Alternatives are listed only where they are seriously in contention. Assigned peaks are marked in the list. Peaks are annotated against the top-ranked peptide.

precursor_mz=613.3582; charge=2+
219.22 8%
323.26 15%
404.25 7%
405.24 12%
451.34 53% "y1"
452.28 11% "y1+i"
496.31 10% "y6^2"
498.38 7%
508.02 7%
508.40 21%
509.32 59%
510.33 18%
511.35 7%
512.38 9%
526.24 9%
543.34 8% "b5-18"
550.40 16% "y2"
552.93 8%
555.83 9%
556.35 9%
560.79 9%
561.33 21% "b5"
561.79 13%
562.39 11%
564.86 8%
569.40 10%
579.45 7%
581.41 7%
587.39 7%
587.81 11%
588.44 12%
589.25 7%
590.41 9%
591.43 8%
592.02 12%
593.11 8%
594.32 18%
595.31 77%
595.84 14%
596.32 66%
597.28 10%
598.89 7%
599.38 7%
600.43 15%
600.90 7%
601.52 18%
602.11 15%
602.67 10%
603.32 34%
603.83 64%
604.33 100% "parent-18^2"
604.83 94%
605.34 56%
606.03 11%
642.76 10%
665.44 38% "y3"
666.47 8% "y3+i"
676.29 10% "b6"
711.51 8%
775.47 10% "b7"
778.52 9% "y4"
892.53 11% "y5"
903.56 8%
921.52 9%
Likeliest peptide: FSVNLDVK[iTRAQ8plex]
Certainty: 0.99
Not ruled out: none in contention
Modifications: an iTRAQ 8-plex tag on K8
Chemical formula: C49[13C]7H92N13[15N]O16
Mass error: -0.2 ppm
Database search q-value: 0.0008
From protein: Alpha-crystallin B chain (CRYAB, P02511)
Location: 75-82
Neutral mass: 1224.702 Da

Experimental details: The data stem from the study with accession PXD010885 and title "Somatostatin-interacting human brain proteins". The origin of the sample is Homo sapiens. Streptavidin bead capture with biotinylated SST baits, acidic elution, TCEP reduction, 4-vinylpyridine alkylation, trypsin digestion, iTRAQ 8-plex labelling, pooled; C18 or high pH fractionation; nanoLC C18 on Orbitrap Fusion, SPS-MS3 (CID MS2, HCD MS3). Enzyme: trypsin. Spectra were acquired by CID fragmentation; the instrument was Orbitrap Fusion ETD. Fragment tolerance: 0.5 m/z.